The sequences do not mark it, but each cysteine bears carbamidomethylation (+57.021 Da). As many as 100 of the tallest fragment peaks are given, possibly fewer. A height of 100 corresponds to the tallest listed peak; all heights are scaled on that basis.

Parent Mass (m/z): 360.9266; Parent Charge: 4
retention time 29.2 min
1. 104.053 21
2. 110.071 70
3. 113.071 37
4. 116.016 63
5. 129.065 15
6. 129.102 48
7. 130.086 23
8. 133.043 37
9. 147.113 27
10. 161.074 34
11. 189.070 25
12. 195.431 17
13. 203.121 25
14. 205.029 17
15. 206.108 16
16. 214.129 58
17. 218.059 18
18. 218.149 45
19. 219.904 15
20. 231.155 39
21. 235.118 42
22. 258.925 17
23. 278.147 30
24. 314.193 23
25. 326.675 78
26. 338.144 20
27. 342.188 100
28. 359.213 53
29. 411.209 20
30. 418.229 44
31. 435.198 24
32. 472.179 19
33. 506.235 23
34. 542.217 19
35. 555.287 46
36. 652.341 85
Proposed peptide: RGQCGMVPHAEAK
Estimated confidence: 99%
PTMs: only the fixed ones
Elemental formula: C58H97N21O18S2
Monoisotopic mass: 1439.6762 Da
Share of listed intensity explained: 73%
From protein: AMP-dependent synthetase/ligase domain-containing protein (C3747_41g67, A0A2V2X0Y5)
Protein positions: 437-449
Measured neutral mass: 1439.677 Da
What each peak is: 104.053 is immonium M, 110.071 is immonium H, 129.102 is y1-18, 130.086 is y1-17, 133.043 is immonium C(cam), 147.113 is y1, 161.074 is int GM-28, 189.070 is int GM, 214.129 is b2, 218.059 is int CG, 218.149 is y2, 235.118 is int PH, 278.147 is y5^2, 314.193 is a3, 326.675 is y6^2, 338.144 is int HAE, 342.188 is b3, 418.229 is y4, 435.198 is int PHAE, 506.235 is int PHAEA, 542.217 is b5-17, 555.287 is y5, 652.341 is y6

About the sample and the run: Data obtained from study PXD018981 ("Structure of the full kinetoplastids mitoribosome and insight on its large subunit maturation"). The study covers Leishmania tarentolae and Trypanosoma cruzi cruzi. The peptides come from proteins digested with trypsin. Measurements were performed with Q Exactive as the instrument.